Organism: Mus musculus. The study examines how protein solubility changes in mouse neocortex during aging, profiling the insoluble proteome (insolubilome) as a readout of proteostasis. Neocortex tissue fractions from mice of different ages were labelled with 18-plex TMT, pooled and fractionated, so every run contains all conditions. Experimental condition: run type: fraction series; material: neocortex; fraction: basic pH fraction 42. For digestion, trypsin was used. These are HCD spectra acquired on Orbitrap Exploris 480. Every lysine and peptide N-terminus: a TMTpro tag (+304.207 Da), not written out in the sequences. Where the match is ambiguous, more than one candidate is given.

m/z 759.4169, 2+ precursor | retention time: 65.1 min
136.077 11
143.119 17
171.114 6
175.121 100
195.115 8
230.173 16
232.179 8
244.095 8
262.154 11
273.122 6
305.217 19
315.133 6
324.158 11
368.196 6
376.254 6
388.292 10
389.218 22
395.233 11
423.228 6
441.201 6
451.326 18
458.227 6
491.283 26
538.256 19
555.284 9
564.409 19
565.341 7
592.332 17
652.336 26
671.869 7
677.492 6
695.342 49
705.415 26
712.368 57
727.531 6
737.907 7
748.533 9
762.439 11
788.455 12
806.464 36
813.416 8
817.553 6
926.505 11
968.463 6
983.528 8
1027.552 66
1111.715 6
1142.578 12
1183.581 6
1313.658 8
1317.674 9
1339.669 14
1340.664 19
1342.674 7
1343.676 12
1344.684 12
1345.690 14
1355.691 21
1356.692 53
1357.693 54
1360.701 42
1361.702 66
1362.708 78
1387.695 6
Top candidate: ADTLTPPEVDR
Est. probability: 0.99
Other contenders: n/a
Mods: only the fixed ones
Elemental formula: C59[13C]7H109N15[15N]2O23
Error: +8.9 ppm
Cleavages seen: 7 of 10
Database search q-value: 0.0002
Source protein: Septin-4 (Septin4, P28661)
Position in protein: 291-301
Precursor neutral mass: 1516.819 Da
Order not fixed by the main ion series: P6-E8, V9-D10
Ion assignments: 175.12 [y1], 389.22 [y3], 712.37 [y6], 813.42 [y7], 926.51 [y8], 1027.55 [y9], 1142.58 [y10], 376.25 [b1], 491.28 [b2], 592.33 [b3], 705.42 [b4], 806.46 [b5], 273.12 [y2-NH3], 695.34 [y6-NH3], 788.46 [b5-H2O], 324.16 [int PPE], 423.23 [int PPEV], 441.20 [int PEVD], 538.26 [int PPEVD], 305.22 [intact tag]